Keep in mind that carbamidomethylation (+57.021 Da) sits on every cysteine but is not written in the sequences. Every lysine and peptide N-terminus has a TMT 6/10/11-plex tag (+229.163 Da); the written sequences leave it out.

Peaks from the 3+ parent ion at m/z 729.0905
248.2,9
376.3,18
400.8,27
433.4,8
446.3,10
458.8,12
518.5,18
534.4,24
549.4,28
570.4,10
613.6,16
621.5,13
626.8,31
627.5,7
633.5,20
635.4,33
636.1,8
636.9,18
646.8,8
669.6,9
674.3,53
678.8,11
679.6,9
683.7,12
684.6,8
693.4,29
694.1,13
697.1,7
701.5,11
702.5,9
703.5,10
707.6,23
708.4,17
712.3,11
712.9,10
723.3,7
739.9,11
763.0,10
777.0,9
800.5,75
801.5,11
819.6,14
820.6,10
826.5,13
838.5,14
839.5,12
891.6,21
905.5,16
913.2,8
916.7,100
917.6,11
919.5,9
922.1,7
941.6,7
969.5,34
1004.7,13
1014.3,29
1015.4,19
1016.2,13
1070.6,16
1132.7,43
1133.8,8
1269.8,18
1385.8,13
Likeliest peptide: LTTFQALQHPWVTGK
Conf.: 99%
Not ruled out: -
Elemental formula: C97[13C]8H163N23[15N]2O25 | Precursor mass error: +1.6 ppm | Cleavages seen: 11 of 14 | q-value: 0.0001 | Protein match: Calcium/calmodulin-dependent protein kinase type IV (CAMK4, Q16566) | Location: 289-303 | Residues the ladder does not order: T2-Q5
Peak identities: 376.3 = y1, 433.4 = y2, 534.4 = y3, 633.5 = y4, 819.6 = y5, 916.7 = y6, 458.8 = y6 2+, 683.7 = y10 2+, 922.1 = y14 2+, 891.6 = b6, 1004.7 = b7, 1132.7 = b8, 1269.8 = b9, 635.4 = b9 2+, 777.0 = b11 2+, 826.5 = b12 2+, 905.5 = b14 2+, 913.2 = y14-H2O 2+, 626.8 = b9-H2O 2+ or b9-NH3 2+, 723.3 = p-H2O 3+, 917.6 = y6 isotope, 1133.8 = b8 isotope

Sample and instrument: Organism(s): Homo sapiens. Sample conditions: run type: fraction series; strain: Jurkat; material: cells; health: T-cell acute lymphoblastic leukemia cell line; time: 4 hours; tmt channels: vehicle (DMSO) x3, ALV1 1 µM, ALV2 1 µM; fraction: 10. Digestion was done with trypsin. Acquisition details: instrument Orbitrap Fusion Lumos, fragmentation CID. Low-resolution MS/MS; allow 0.5 m/z on fragment masses.